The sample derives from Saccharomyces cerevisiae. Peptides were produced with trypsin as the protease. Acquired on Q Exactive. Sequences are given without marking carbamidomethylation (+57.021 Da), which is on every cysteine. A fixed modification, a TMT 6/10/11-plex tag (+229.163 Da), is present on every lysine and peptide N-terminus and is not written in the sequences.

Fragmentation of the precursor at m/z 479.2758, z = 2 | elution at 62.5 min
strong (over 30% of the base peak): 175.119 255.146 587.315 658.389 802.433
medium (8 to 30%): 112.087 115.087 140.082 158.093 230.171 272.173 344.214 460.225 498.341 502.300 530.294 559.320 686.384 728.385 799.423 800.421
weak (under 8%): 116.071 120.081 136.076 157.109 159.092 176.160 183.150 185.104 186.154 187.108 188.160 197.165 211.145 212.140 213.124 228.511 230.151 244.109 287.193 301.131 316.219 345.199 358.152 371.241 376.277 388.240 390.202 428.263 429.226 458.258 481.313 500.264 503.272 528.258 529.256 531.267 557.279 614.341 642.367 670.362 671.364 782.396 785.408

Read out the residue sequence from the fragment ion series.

A neutral mass of 956.537 Da follows from the precursor at m/z 479.2758 with charge 2+.

In the y series, reading runs from the C-terminus and begins at water plus a proton (19.018):
y1 175.119: +156.101 = R
y2 272.173: +97.054 = P
y3 371.241: +99.068 = V
y4 428.263: +57.022 = G
y5 614.341: +186.078 = W
y6 671.364: +57.023 = G
Step from the last y ion to MH+: 286.18 = G with the terminal +229.16

The b ladder begins at 1.007 (a proton) and is read from the N-terminus:
b1 287.193: +286.186 = G with the terminal +229.16
b2 344.214: +57.021 = G
b3 530.294: +186.080 = W
b4 587.315: +57.021 = G
b5 686.384: +99.069 = V
(MH+ - H2O) less the final b ion: 253.15 = a gap that could be P + R

GGWGVPR is the matched peptide, and its calculated mass is 956.539 Da.

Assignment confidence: 99%
Ion assignments:
mz,ion
175.119,y1
272.173,y2
371.241,y3
428.263,y4
614.341,y5
671.364,y6
287.193,b1
344.214,b2
530.294,b3
587.315,b4
686.384,b5
157.109,y1-H2O
158.093,y1-NH3
255.146,y2-NH3
316.219,a2
502.300,a3
559.320,a4
658.389,a5
244.109,internal GW
301.131,internal GWG
112.087,imm(R-NH3)
159.092,imm(W)
230.171,whole tag